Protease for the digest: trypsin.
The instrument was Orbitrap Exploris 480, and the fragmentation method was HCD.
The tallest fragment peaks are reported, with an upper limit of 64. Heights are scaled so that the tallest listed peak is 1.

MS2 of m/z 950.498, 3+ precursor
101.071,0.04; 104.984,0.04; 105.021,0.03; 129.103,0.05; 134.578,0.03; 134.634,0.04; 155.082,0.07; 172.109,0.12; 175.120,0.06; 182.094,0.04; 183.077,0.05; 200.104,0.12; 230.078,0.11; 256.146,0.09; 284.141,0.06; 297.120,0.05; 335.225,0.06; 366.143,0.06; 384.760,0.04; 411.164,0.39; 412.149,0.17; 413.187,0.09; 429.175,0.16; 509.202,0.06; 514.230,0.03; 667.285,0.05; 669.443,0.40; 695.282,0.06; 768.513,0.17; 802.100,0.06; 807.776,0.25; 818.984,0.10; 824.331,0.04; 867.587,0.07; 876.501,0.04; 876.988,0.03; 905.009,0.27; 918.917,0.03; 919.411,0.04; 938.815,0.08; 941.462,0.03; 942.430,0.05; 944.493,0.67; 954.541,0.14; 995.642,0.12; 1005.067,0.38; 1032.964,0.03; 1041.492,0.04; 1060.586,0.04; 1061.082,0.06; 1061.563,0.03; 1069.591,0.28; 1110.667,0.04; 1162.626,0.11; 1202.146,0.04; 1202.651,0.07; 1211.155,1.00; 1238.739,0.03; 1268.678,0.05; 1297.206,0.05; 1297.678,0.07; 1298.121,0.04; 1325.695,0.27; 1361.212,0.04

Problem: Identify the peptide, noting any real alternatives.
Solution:
#1 QAGGDPWETVGDRLEQDQVVPAKVVR (0.99)

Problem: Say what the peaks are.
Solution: 175.120 y1 | 669.443 y6 | 335.225 y6^2 | 768.513 y7 | 384.760 y7^2 | 867.587 y8 | 995.642 y9 | 1110.667 y10 | 1238.739 y11 | 818.984 y14^2 | 876.501 y15^2 | 905.009 y16^2 | 954.541 y17^2 | 1005.067 y18^2 | 1069.591 y19^2 | 1162.626 y20^2 | 1211.155 y21^2 | 1268.678 y22^2 | 1325.695 y24^2 | 1361.212 y25^2 | 200.104 b2 | 429.175 b5 | 1041.492 b19^2 | 1060.586 y19-H2O^2 | 1061.082 y19-NH3^2 | 1202.146 y21-H2O^2 | 1202.651 y21-NH3^2 | 182.094 b2-H2O | 183.077 b2-NH3 | 297.120 b4-NH3 | 411.164 b5-H2O | 412.149 b5-NH3 | 509.202 b6-NH3 | 695.282 b7-NH3 | 824.331 b8-NH3 | 918.917 b17-H2O^2 | 919.411 b17-NH3^2 | 1032.964 b19-NH3^2 | 101.071 a1 | 172.109 a2 | 944.493 precursor-H2O^3 | 230.078 GGD internal | 256.146 PW-CO internal | 284.141 PW internal | 413.187 PWE internal | 514.230 PWET internal

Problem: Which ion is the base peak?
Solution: The peak at m/z 1211.155 is the ion y21^2, which here means the last 21 residues (PWETVGDRLEQDQVVPAKVVR), charge 2+.

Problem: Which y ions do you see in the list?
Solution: y1, y6, y7, y8, y9, y10, y11, y14, y15, y16, y17, y18, y19, y20, y21, y22, y24 and y25.

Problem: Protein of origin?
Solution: Ribosomal protein S1, putative (DVU_1469, Q72C15, Nitratidesulfovibrio vulgaris), residues 276 to 301.